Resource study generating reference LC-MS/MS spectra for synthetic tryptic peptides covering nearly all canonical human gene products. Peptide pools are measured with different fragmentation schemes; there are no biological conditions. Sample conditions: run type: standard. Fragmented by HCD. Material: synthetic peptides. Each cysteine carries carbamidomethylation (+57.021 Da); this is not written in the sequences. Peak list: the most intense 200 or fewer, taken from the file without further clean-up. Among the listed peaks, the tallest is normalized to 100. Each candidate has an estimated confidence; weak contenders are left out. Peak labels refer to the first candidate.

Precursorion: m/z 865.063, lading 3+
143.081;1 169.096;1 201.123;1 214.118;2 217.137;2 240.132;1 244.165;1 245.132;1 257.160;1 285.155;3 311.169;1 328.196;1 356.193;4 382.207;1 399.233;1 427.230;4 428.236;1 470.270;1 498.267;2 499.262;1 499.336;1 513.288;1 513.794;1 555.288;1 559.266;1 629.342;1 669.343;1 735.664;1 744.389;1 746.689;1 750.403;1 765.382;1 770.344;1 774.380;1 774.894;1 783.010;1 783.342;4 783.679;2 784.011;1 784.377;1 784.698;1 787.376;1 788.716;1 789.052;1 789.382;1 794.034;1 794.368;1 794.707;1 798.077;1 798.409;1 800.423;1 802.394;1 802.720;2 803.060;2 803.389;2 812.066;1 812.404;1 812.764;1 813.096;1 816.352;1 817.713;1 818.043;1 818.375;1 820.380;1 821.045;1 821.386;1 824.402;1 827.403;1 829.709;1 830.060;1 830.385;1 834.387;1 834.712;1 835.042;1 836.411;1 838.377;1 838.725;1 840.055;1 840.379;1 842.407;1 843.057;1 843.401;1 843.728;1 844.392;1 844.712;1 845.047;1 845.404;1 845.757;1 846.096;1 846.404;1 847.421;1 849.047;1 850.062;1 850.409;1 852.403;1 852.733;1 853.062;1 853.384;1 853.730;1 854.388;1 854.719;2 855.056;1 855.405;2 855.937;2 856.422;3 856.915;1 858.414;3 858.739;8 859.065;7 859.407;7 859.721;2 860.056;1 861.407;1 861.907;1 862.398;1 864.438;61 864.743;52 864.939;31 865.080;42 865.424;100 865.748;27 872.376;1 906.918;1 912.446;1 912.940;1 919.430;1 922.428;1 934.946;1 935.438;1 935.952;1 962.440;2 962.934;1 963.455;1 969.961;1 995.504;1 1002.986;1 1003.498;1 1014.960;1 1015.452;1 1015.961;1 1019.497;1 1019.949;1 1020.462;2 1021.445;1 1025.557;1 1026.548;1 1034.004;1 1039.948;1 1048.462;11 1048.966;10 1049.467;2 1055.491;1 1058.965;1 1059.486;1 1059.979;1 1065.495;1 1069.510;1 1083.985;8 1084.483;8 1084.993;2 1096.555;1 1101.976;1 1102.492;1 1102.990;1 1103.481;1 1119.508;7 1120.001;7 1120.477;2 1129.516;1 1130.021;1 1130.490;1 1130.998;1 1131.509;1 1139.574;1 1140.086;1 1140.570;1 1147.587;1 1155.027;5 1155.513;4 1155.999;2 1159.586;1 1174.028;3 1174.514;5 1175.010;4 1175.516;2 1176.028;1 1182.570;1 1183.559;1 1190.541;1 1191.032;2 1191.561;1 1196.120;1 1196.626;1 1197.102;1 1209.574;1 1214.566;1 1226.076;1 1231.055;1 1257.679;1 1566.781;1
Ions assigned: y4 (499.336), y15^2+ (861.407), y17^2+ +SD (962.440), y18^2+ +D (1019.949), y19^2+ +G (1048.462), y20^2+ +A (1083.985), y21^2+ +A (1119.508), y22^2+ +A (1155.027), y23^2+ +A (1190.541), y24^3+ +A (817.713), b2 +AA (143.081), b3 +A (214.118), b4 +A (285.155), b5 +A (356.193), b6 +A (427.230), b7 +A (498.267), b8 +G (555.288), b11 +DSD (872.376), y15-18^2+ (852.403), y19-17^2+ (1039.948), a4 (257.160), a5 (328.196), a6 (399.233), a7 (470.270), b6 isotope (428.236), y24^3+ isotope (818.043), y24^3+ 2nd isotope (818.375), y15^2+ isotope (861.907), y17^2+ isotope (962.934), y19^2+ isotope (1048.966), y19^2+ 2nd isotope (1049.467), y20^2+ isotope (1084.483), y20^2+ 2nd isotope (1084.993), y21^2+ isotope (1120.001), y23^2+ isotope (1191.032)
Likeliest peptide: AAAAAAAGDSDSWDADAFSVEDPVRK
Estimated probability: 90%
Other possibilities: none in contention
Modified residues: none
Backbone bonds with an ion: 10 of 25
Neutral mass: 2592.167 Da
Order not fixed by the main ion series: S10-D11, S12-D22, P23-K26